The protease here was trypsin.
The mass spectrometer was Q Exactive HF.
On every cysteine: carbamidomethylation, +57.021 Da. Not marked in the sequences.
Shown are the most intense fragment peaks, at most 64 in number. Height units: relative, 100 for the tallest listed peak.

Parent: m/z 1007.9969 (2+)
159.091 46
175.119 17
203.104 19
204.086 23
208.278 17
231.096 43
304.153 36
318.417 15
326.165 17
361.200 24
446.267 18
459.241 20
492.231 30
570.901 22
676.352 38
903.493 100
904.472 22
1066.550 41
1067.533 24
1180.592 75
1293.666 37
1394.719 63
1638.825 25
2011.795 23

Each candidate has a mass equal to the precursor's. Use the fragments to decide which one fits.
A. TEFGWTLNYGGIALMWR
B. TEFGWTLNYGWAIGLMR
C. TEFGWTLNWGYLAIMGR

(A)
How many b and y ions match? 10 for A, 7 for B and 6 for C.

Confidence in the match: high, 99%
What each peak is: imm W 159.091, y1 175.119, a2 203.104, b2 231.096, y2 361.200, y3 492.231, y5 676.352, y8 903.493, y9 1066.550, y10 1180.592, y11 1293.666, y12 1394.719